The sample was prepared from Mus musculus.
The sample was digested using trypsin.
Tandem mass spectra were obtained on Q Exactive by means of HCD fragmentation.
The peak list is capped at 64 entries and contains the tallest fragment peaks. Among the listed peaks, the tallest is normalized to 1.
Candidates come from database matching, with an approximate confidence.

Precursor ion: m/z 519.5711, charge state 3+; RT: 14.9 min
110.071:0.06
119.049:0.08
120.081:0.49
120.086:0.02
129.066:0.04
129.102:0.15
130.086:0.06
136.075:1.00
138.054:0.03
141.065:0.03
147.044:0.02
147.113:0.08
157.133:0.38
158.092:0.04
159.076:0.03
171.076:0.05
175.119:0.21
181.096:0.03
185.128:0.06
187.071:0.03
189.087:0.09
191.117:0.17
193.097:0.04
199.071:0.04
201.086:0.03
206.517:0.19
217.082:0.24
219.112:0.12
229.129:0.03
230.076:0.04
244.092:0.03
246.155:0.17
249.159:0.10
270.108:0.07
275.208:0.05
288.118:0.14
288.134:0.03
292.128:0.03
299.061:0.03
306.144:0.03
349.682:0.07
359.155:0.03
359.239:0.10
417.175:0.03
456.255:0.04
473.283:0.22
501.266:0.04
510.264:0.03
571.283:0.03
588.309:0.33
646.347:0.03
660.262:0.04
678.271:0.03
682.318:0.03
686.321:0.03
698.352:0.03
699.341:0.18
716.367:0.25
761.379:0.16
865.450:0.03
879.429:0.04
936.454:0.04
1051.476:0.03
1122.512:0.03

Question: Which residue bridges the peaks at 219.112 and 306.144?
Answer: The step is 87.032; serine (S) has residue mass 87.032 and matches it.

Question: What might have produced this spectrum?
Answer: FASEAN[+0.9840]GYQDNIAR - confident, 99%

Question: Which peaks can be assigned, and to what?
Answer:
F immonium	120.081
Y immonium	136.075
internal-AS-18	141.065
internal-IA-28	157.133
y1-17	158.092
internal-AS	159.076
y1	175.119
internal-IA	185.128
internal-AN[+0.9840]	187.071
internal-SE-28	189.087
a2	191.117
internal-SE-18	199.071
internal-EA	201.086
internal-SE	217.082
b2	219.112
y2-17	229.129
internal-DN	230.076
internal-QD	244.092
y2	246.155
internal-ASE-18	270.108
internal-ASE	288.118
b3-18	288.134
internal-YQ	292.128
b3	306.144
y6-18(2+)	349.682
internal-ASEA	359.155
y3	359.239
b4-18	417.175
y4-17	456.255
y4	473.283
y5-17	571.283
y5	588.309
b7-18	660.262
b7	678.271
y6-18	698.352
y6-17	699.341
y6	716.367
y7	879.429
y8	936.454
y9	1051.476
y10	1122.512

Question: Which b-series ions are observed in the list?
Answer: b2, b3 and b7.